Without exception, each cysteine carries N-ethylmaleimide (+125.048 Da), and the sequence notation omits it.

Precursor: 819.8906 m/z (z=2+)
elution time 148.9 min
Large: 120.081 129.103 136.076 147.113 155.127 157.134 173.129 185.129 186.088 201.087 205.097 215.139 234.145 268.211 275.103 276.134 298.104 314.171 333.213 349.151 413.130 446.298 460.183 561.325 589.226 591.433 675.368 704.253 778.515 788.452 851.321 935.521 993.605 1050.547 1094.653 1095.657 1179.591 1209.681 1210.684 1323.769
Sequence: (pyro)-QYGQEDFLNDLVSK
Confidence: 0.99
Calculated mass: 1637.7573 Da
Precursor error: +5.7 ppm
Matched intensity: 60%
Bonds covered: 11 of 13
Protein match: T-complex protein 1 subunit theta (CCT8, Q7K3J0)
Location: 172-185
Measured neutral mass: 1637.767 Da
Residues the ladder does not order: Q1-Y2, G3-Q4
Peak labels:
120.081 → immonium F
129.103 → y1-18
136.076 → immonium Y
147.113 → y1
186.088 → int. GQ
234.145 → y2
275.103 → b2
333.213 → y3
349.151 → int. YGQ
446.298 → y4
460.183 → b4
561.325 → y5
589.226 → b5
675.368 → y6
704.253 → b6
788.452 → y7
851.321 → b7
935.521 → y8
1050.547 → y9
1179.591 → y10

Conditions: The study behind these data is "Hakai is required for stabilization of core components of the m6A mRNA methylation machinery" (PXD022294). The sample is from Drosophila melanogaster. The sample: strain: S2R+; material: cells; silac mix: Hakai knockdown (heavy) vs lacZ control knockdown (light), forward. Proteins were cut into peptides with trypsin. Which instrument and fragmentation? Q Exactive Plus and HCD.